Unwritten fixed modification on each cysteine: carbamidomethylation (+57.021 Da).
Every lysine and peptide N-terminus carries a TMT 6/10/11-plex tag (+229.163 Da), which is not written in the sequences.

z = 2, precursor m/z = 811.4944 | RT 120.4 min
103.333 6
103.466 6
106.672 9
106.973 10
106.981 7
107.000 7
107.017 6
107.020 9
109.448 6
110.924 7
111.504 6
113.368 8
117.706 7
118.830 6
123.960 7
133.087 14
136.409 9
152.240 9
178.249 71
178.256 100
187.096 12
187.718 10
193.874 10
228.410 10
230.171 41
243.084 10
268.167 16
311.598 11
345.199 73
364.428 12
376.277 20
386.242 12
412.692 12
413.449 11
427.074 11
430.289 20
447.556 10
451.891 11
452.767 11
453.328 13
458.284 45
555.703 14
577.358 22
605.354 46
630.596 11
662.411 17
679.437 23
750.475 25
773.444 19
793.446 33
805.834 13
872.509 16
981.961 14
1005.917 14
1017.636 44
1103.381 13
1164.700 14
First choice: DIFPAVAW[Trp->Kynurenin]LK (confidence 90%)
Modified residues: oxidation to kynurenine on W8
Chemical formula: C73[13C]8H126N14[15N]2O18
Error: +6.0 ppm
Share of listed intensity explained: 43%
Bond coverage: 7 of 9
Source protein: Glyoxalase/bleomycin resistance protein/dioxygenase (Dhaf_1334, B8G272)
Precursor neutral mass: 1620.974 Da
Order not shown by the fragments: P4-A5, W8-L9
Identified fragments:
230.17 cleaved tag
268.17 internal PAV
345.20 b1
376.28 y1
430.29 a2
458.28 b2
577.36 a3
605.35 b3
662.41 y3-NH3
679.44 y3
750.48 y4
773.44 b5
872.51 b6
1017.64 y7
1164.70 y8

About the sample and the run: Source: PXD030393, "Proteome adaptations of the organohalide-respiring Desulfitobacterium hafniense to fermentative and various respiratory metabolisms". Species: Desulfitobacterium hafniense DCB-2. Recorded for this sample: strain: DCB-2; material: cells; extract: OFF-Gel peptide fraction; fraction: 06. Proteins were cut into peptides with trypsin. Data were collected with HCD fragmentation on Orbitrap Fusion Lumos.